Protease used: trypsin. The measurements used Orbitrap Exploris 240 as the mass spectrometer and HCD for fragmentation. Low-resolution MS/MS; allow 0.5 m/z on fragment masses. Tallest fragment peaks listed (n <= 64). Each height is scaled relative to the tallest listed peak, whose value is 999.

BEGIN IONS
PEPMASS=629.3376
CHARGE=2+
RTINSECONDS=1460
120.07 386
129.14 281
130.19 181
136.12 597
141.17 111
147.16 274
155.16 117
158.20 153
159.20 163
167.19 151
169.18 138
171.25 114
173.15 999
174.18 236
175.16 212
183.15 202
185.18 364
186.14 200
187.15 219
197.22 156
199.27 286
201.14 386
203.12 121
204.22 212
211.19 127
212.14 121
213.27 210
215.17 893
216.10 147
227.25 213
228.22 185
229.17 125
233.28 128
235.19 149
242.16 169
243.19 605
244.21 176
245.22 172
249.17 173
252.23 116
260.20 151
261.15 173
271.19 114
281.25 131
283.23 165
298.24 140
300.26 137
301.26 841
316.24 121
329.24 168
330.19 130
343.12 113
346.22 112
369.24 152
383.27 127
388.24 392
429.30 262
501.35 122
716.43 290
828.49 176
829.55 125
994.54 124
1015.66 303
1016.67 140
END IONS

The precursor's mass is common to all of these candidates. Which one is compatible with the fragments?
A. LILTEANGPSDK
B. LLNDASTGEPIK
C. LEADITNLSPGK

Select C (LEADITNLSPGK). Totals of matched b and y ions: 2 for A, 3 for B and 10 for C.

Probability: 99%
Interpreted peaks: 129.14 -> y1-H2O, 147.16 -> y1, 187.15 -> y2-NH3, 204.22 -> y2, 215.17 -> a2, 243.19 -> b2, 283.23 -> y3-H2O, 301.26 -> y3, 388.24 -> y4, 429.30 -> b4, 501.35 -> y5, 716.43 -> y7, 829.55 -> y8, 1015.66 -> y10, 1016.67 -> y10 iso1